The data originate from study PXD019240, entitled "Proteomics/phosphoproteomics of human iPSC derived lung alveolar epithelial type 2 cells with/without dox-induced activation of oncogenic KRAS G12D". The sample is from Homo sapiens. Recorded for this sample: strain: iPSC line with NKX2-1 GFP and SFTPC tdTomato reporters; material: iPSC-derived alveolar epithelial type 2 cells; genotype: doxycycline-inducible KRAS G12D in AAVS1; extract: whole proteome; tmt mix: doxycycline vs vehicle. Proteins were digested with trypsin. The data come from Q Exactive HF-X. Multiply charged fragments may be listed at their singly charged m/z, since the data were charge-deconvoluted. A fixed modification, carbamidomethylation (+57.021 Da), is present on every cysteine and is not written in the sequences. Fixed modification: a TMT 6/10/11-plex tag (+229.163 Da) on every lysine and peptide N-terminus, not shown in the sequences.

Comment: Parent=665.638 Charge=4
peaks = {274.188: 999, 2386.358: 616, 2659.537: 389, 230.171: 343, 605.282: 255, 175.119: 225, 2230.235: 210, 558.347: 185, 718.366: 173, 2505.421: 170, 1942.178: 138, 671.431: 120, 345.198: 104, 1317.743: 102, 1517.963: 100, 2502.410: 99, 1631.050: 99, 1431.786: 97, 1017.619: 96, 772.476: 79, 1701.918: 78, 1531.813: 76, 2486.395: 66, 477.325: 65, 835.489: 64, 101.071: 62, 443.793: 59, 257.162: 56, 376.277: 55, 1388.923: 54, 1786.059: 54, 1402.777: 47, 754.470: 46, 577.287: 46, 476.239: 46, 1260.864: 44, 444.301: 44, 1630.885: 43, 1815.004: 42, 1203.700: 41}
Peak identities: y1 +R at 175.119 | y2 +V at 274.188 | y13 at 1942.178 | b1 +D at 345.198 | b2 +M at 476.239 | b3 +E at 605.282 | b4 +L at 718.366 | b8 at 1402.777 | b9 +E at 1531.813 | b10 +V at 1630.885 | b11 +A at 1701.918 | b12 +L at 1815.004 | b15 +VKD at 2386.358 | y2-NH3 at 257.162 | a3 at 577.287 | p at 2659.537 | int. VKDV at 671.431 | whole tag at 230.171
Possible peptides:
* DMELPTEKEVALVKDVR [near certain]
Intensity explained: 67% | Source protein: Microtubule-associated protein 4 (MAP4, P27816) | Observed mass: 2658.523 Da | Residues whose order the peaks leave open: P5-K8, V13-D15